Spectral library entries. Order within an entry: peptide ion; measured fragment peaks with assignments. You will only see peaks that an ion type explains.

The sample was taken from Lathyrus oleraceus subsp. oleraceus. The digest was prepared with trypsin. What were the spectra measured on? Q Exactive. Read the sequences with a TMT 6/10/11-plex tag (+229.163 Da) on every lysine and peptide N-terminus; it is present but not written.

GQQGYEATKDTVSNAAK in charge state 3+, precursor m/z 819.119
136.076 5 immonium Y
230.170 100 whole tag
257.125 2 internal-NAA
259.197 6 a(1)
287.192 16 b(1)
376.275 33 y(1)
387.254 11 a(2)
415.250 19 b(2)
447.313 21 y(2)
515.315 7 a(3)
518.350 11 y(3)
543.309 21 b(3)
600.330 14 b(4)
615.371 3 y(4)-NH3
632.392 6 y(4)
719.424 18 y(5)
735.399 18 a(5)
763.394 14 b(5)
782.461 3 y(11)^2
810.430 3 b(11)-H2O^2
892.432 26 b(6)
919.543 14 y(7)
928.516 4 y(13)^2
935.477 4 a(7)
957.016 4 y(14)^2
960.997 4 b(14)-NH3^2
963.475 9 b(7)
1005.021 6 b(15)^2
1034.570 15 y(8)
1064.515 3 b(8)
1536.810 59 b(10)
1937.997 13 b(14)
P(correct): 99%

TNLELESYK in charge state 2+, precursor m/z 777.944
136.076 4 immonium Y
230.170 100 whole tag
303.223 10 a(1)
331.218 19 b(1)
357.177 2 internal-NLE
376.275 30 y(1)
417.265 6 a(2)
445.261 30 b(2)
530.350 21 a(3)
539.338 14 y(2)
558.345 17 b(3)
626.370 24 y(3)
659.393 10 a(4)
670.363 2 b(4)-NH3
687.387 52 b(4)
737.405 4 y(4)-H2O
755.412 12 y(4)
772.477 3 a(5)
800.472 12 b(5)
868.500 12 y(5)
901.517 3 a(6)
929.511 17 b(6)
979.525 4 y(6)-H2O
997.543 9 y(6)
1016.549 10 b(7)
1110.625 3 y(7)
1554.876 33 parent
P(correct): 99%

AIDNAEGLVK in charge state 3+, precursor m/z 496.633
230.170 73 whole tag
273.212 5 a(1)
301.207 17 b(1)
376.275 100 y(1)
386.296 4 a(2)
414.291 13 b(2)
475.344 35 y(2)
529.318 40 b(3)
643.361 50 b(4)
645.450 13 y(4)
686.403 5 a(5)
714.399 14 b(5)
756.477 5 y(5)-H2O
900.456 6 b(7)
P(correct): 99%

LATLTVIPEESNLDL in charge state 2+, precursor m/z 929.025
173.129 2 internal-TV-CO
174.087 2 internal-SN-CO
183.113 3 internal-TV-H2O
184.071 2 internal-SN-H2O
197.128 4 internal-TL-H2O
199.108 20 internal-PE-CO
201.123 5 internal-TV
202.082 11 internal-SN
211.144 3 internal-IP
215.138 3 internal-TL
227.102 37 internal-PE
229.119 5 y(2)-H2O
230.170 37 whole tag
241.081 3 internal-EE-H2O
259.092 4 internal-EE
315.166 4 internal-SNL
315.259 9 a(1)
343.254 29 b(1)
356.144 30 internal-PEE
386.296 4 a(2)
414.291 31 b(2)
443.177 9 internal-PEES
444.210 3 internal-ESNL
515.339 42 b(3)
557.218 7 internal-PEESN
600.428 5 a(4)
610.414 4 b(4)-H2O
628.422 53 b(4)
701.471 6 a(5)
711.459 54 b(5)-H2O
729.471 100 b(5)
810.528 46 b(6)-H2O
828.536 51 b(6)
913.625 7 a(7)
941.621 25 b(7)
P(correct): 99%